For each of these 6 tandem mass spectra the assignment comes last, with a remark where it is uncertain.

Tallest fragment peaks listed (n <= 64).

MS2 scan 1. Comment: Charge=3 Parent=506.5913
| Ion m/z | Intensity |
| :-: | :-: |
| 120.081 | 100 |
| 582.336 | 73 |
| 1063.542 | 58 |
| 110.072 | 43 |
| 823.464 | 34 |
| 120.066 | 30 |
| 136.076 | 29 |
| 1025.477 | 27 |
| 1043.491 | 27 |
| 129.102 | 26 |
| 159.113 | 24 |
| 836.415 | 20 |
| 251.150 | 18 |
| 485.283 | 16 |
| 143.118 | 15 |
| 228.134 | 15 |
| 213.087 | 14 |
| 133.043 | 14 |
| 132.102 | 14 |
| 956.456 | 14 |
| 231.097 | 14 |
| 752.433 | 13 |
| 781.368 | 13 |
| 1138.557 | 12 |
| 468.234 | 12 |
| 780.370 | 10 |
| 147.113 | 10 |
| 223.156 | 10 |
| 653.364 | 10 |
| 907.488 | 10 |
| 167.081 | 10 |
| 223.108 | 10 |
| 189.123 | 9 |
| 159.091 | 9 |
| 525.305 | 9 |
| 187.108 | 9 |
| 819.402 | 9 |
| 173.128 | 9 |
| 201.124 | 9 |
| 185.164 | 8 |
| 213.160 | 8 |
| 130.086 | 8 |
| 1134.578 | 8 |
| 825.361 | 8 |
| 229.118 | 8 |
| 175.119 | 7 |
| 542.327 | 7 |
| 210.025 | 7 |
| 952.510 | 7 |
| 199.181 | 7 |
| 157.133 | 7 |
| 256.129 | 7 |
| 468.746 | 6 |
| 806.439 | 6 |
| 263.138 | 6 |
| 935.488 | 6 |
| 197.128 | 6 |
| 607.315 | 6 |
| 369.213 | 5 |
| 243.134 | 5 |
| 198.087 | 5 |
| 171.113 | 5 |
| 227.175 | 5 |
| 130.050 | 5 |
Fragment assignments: {"imm H": 110.072, "y1": 120.066, "y9": 1025.477, "b9": 1043.491, "b2": 251.150, "b8": 956.456, "y2-H2O": 231.097, "y10": 1138.557, "a2": 223.156, "b7": 819.402, "b5": 607.315}
Match: HLEINPDHSIIET
Posterior probability: 99%
Error: -0.1 ppm
Bonds covered: 8 of 12
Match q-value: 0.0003
Protein: Heat shock protein HSP 90-alpha (Hsp90aa1, P07901)
Cleavage: one end was not made by the enzyme

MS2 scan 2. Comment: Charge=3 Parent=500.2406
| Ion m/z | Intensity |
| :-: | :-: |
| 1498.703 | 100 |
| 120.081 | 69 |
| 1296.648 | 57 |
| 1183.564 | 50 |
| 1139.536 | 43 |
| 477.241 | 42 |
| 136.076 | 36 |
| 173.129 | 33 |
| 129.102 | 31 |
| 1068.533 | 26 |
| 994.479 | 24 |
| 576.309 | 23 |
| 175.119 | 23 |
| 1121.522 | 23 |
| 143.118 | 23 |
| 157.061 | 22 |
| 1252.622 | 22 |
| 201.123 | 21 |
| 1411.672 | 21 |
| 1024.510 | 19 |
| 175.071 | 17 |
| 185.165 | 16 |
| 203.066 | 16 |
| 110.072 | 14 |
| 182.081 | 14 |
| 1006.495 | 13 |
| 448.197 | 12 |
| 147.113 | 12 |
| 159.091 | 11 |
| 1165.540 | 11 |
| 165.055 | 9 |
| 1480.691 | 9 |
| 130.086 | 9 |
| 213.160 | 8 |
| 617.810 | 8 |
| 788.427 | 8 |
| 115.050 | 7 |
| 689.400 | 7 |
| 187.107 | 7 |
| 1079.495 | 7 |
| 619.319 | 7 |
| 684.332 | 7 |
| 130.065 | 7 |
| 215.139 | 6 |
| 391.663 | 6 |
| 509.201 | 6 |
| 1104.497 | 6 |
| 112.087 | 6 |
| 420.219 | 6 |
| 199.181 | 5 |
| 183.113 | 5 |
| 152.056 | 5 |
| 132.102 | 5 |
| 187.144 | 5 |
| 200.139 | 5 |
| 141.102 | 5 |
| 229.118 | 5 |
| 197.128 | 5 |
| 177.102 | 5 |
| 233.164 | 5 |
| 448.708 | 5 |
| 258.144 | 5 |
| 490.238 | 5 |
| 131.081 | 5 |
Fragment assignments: {"precursor": 1498.703, "y12": 1296.648, "y11": 1183.564, "y5": 477.241, "y10": 1068.533, "y6": 576.309, "y1": 175.119, "y13": 1411.672, "a2": 175.071, "b2": 203.066, "y11-H2O": 1165.540, "y7": 689.400, "b10": 1079.495, "imm R-NH3": 112.087, "y4": 420.219}
Match: SDIDEIVLVGGSTR plus a calcium ion in place of two protons (+37.947 Da), site not determined
Posterior probability: 90%
Protein: Endoplasmic reticulum chaperone BiP (Hspa5, P20029)

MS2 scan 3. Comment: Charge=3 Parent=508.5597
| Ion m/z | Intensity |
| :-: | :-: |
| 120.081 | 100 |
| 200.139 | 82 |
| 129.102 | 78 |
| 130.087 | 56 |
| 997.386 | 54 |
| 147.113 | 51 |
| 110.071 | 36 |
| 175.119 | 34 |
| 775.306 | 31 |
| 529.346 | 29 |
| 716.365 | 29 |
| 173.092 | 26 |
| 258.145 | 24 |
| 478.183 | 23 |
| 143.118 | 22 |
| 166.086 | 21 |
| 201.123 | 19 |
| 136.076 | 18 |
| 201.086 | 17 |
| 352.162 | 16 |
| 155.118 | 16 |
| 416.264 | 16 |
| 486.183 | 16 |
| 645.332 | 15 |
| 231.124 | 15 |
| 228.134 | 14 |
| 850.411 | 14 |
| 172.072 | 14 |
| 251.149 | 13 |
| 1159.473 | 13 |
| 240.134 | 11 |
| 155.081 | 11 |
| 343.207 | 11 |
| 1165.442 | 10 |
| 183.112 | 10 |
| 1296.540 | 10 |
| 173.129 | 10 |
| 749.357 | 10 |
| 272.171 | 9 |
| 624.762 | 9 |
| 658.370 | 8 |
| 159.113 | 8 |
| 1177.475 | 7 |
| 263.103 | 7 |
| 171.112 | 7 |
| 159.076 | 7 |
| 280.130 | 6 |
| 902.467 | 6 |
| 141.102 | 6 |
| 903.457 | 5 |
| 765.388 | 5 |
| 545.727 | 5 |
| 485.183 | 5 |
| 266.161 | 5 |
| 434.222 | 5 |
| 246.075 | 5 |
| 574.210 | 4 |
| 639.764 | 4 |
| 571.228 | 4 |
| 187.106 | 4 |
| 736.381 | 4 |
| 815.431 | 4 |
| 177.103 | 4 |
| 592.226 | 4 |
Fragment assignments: {"a2": 200.139, "y1-H2O": 129.102, "y1-NH3": 130.087, "y1": 147.113, "imm H": 110.071, "b7": 775.306, "y2-H2O": 258.145, "y9-H2O^2": 486.183, "b2": 228.134, "b11-H2O": 1159.473, "y11-H2O": 1165.442, "y12": 1296.540, "y7": 749.357, "b12^2": 624.762, "b11": 1177.475, "b10^2": 545.727, "y4": 434.222, "y12-H2O^2": 639.764, "y11^2": 592.226}
Match: NIIHGSDSVESAEK + a calcium ion in place of two protons (+37.947 Da) (site open)
Posterior probability: 90%

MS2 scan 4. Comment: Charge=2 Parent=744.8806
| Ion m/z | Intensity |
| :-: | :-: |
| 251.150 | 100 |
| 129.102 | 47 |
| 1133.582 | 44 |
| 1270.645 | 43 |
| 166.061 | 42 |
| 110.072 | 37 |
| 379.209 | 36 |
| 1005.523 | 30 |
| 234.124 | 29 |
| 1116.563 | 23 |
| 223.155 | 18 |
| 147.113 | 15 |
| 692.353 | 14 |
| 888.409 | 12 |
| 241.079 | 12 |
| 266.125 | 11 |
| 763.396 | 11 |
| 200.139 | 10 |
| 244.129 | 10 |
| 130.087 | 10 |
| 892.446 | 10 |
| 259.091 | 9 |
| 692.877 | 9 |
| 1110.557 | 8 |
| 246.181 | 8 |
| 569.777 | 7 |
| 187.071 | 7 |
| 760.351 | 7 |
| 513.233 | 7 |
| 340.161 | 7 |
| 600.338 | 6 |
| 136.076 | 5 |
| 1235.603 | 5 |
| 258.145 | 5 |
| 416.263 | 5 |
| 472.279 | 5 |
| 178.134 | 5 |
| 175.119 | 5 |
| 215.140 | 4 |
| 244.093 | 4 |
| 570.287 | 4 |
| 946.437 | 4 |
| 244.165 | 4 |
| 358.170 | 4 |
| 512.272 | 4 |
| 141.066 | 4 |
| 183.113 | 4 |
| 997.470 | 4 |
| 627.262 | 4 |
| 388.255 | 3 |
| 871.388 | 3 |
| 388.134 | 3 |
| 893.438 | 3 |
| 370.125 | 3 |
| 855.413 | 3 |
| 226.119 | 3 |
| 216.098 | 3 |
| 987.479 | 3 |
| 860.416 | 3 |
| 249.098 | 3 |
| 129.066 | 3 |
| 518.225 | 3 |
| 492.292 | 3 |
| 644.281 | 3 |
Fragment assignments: {"b2": 251.150, "y1-H2O": 129.102, "imm H": 110.072, "b3": 379.209, "a2": 223.155, "y1": 147.113, "y1-NH3": 130.087, "y9": 1110.557, "y2": 246.181, "imm Y": 136.076, "y8": 997.470, "b4": 492.292}
Match: IHQIEYAM(cam)EAVK
Posterior probability: 35%

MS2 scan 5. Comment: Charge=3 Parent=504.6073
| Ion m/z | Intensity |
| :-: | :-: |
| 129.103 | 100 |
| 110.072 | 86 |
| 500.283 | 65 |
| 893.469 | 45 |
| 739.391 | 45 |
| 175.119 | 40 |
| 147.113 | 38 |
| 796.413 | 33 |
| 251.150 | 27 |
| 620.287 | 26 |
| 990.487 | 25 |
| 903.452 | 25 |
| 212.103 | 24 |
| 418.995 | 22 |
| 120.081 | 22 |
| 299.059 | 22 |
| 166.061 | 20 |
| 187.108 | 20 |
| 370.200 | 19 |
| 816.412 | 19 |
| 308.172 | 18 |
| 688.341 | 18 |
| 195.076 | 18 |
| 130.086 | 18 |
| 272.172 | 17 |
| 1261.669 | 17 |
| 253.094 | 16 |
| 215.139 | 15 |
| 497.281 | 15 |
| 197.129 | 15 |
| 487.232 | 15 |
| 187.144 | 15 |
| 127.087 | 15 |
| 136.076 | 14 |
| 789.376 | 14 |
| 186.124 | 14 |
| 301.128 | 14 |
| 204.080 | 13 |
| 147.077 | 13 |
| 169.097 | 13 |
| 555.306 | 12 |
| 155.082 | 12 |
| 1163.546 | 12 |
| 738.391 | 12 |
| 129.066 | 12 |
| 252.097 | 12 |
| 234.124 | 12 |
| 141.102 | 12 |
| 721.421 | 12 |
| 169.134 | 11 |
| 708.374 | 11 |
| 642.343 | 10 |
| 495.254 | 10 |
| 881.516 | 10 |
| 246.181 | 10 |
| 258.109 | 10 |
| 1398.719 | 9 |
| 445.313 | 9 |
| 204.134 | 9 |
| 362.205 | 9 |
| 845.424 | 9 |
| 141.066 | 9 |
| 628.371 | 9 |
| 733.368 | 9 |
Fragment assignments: {"imm H": 110.072, "y4": 500.283, "y1": 175.119, "b2": 251.150, "y10": 1261.669, "b9^2": 555.306, "y11": 1398.719, "y5": 628.371}
Match: IHH(cam)DQPVKPLDR
Posterior probability: 35%
Alternatives: IHHD(cam)QPVKPLDR 15%; IHHDQPVK(cam)PLDR 15%
The fragments leave the site open.

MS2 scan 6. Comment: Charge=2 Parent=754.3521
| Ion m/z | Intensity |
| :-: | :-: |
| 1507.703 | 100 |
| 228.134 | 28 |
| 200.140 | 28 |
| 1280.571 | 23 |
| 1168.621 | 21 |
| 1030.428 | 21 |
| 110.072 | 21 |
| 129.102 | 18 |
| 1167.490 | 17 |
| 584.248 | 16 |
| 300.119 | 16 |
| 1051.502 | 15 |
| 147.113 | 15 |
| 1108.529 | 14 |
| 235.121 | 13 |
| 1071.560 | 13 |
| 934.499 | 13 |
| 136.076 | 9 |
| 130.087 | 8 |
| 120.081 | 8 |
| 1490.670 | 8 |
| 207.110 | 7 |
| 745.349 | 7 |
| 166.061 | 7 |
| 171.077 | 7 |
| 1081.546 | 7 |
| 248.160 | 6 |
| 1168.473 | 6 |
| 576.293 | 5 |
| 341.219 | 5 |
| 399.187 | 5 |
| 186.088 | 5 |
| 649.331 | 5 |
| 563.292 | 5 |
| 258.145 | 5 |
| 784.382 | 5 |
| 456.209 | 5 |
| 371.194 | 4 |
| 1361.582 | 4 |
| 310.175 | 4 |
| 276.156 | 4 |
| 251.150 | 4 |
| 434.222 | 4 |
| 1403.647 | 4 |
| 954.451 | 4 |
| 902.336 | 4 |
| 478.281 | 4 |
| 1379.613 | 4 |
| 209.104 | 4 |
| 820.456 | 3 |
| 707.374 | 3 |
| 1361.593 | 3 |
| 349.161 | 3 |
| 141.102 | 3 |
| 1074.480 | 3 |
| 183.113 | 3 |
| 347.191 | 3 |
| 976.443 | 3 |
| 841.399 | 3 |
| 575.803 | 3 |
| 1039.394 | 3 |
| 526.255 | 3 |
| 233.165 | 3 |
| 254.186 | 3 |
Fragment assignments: {"precursor": 1507.703, "b2": 228.134, "a2": 200.140, "y12": 1280.571, "y10": 1030.428, "imm H": 110.072, "y1-H2O": 129.102, "y11": 1167.490, "y11^2": 584.248, "y1": 147.113, "y1-NH3": 130.087, "precursor-H2O^2": 745.349, "b3": 341.219, "y2-H2O": 258.145, "y2": 276.156, "y4": 434.222, "b4": 478.281, "b13": 1361.593, "b10": 1074.480, "y3": 347.191}
Match: NIIHGSDSVESAEK and a sodium ion in place of a proton (+21.982 Da), position not fixed by the fragments
Posterior probability: 90%

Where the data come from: The specimen is from Mus musculus. The proteins underwent trypsin digestion. The instrument in this experiment was timsTOF. Fragments with a clear isotope pattern were recalculated as singly charged ions.